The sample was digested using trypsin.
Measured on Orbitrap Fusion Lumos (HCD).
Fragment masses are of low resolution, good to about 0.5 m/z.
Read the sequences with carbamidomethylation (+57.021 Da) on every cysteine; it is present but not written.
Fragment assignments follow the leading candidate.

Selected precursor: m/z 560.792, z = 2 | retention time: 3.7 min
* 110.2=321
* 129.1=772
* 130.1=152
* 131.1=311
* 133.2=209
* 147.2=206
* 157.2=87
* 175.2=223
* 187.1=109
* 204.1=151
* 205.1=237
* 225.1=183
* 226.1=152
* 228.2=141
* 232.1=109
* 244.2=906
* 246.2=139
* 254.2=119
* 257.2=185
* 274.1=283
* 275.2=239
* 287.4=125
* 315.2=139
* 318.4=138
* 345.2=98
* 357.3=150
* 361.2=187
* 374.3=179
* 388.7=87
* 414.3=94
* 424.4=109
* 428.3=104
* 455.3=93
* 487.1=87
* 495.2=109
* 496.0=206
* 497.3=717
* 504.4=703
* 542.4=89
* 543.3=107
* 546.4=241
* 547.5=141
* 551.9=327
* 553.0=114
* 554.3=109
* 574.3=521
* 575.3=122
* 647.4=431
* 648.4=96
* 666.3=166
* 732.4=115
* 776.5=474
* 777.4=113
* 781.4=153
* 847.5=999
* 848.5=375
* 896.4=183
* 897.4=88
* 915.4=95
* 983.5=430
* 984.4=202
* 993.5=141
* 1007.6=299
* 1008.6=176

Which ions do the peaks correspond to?
| m/z | ion |
|---|---|
| 847.5 | y8 |
| 504.4 | y9^2+ |
| 776.5 | y7 |
| 647.4 | y6 |
| 848.5 | y8 isotope |
| 551.9 | precursor-18^2+ |
| 1007.6 | y9 |
| 274.1 | b2 or y2 |
| 546.4 | y5 |
| 175.2 | y1 |
| 361.2 | y3 |
| 257.2 | y2-17 |
| 1008.6 | y9 isotope |
| 246.2 | a2 |
| 732.4 | a7 |
| 777.4 | y7 isotope |
| 424.4 | y8^2+ or b8^2+ |
| 345.2 | b3 |
| 648.4 | y6 isotope |
| 157.2 | y1-18 |
| 388.7 | y7^2+ |

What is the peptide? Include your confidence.
ICAETGKSVR, probability 99%

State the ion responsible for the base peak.
The signal at m/z 847.5 is annotated y8: the last 8 residues (AETGKSVR), charge 1+.

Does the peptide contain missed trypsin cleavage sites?
1, located after K7.

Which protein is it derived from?
Aspartate ammonia-lyase (aspA, Q8XDS0), residues 430 to 439.

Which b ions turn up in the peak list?
b3.